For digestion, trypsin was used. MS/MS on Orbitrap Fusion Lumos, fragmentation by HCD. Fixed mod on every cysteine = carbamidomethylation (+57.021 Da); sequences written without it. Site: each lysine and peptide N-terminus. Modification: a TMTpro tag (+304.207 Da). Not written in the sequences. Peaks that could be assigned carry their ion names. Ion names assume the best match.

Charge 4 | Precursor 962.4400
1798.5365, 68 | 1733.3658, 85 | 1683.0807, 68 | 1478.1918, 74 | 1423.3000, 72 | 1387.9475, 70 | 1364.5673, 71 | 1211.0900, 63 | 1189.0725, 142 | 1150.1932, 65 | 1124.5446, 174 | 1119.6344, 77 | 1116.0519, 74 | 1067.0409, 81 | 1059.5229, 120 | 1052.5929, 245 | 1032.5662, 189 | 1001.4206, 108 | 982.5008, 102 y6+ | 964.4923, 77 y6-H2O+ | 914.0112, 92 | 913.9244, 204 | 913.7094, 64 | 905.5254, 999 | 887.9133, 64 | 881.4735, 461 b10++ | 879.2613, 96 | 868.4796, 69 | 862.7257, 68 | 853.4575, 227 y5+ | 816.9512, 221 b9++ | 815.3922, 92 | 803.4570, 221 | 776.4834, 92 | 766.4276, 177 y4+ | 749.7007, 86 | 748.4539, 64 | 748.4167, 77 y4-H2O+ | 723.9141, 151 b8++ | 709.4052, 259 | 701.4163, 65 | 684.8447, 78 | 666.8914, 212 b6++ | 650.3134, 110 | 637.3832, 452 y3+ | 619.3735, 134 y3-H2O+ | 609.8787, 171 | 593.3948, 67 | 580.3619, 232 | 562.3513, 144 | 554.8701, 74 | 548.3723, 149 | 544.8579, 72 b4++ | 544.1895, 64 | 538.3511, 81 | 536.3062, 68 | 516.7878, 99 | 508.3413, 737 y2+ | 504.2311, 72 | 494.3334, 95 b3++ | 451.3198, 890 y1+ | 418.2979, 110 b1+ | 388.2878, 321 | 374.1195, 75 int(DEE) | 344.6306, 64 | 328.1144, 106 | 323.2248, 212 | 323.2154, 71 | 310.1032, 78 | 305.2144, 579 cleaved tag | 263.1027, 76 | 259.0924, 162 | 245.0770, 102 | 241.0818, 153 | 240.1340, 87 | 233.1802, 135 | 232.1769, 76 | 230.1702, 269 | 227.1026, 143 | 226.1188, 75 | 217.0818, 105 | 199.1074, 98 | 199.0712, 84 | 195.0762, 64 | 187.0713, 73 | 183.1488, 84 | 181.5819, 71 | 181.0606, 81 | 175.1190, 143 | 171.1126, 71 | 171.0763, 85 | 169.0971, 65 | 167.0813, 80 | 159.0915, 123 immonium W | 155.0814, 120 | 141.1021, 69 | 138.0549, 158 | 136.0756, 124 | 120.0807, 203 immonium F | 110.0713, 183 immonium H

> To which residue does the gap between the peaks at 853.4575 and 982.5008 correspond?
Delta = 129.0433; match: glutamate (E) (residue mass 129.0426).

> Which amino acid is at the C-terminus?
Lysine (K)

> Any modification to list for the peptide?
Yes, the peptide carries phosphorylation on S12.

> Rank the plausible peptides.
LHKTEDGGWEWS(ph)DDEFDEESEEGK (0.99)